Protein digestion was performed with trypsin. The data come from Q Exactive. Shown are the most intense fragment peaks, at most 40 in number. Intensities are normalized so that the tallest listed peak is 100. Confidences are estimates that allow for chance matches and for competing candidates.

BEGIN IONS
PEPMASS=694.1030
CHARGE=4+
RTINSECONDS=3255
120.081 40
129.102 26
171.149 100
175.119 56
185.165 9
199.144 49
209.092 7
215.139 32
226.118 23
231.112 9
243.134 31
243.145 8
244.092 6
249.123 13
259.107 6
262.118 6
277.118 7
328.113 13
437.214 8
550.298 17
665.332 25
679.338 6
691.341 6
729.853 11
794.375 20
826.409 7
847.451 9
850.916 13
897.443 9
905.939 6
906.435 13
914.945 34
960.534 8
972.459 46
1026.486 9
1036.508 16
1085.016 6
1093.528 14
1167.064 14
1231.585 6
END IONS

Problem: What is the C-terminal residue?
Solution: Arginine, written R.

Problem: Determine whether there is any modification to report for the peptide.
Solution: No, there is none to report.

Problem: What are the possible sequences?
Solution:
1. VVIEFNKDQLEEFREAFELFDR, confident

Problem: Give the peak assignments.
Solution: 120.081 imm. F | 171.149 a2 | 175.119 y1 | 199.144 b2 | 215.139 int IE-CO | 243.134 int IE | 243.145 int NK | 244.092 int DQ | 249.123 int EF-CO | 259.107 int EF-H2O | 262.118 int FN | 277.118 int EF | 437.214 y3 | 550.298 y4 | 665.332 y10++ | 679.338 y5 | 691.341 y16+++ | 729.853 y11++ | 794.375 y12++ | 826.409 y6 | 850.916 y13++ | 897.443 y7 | 905.939 y14-H2O++ | 906.435 y14-NH3++ | 914.945 y14++ | 972.459 y15++ | 1026.486 y8 | 1036.508 y16++ | 1085.016 y17-NH3++ | 1093.528 y17++ | 1167.064 y18++ | 1231.585 y19++

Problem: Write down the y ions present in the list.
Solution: y1, y3, y4, y5, y6, y7, y8, y10, y11, y12, y13, y14, y15, y16, y17, y18 and y19.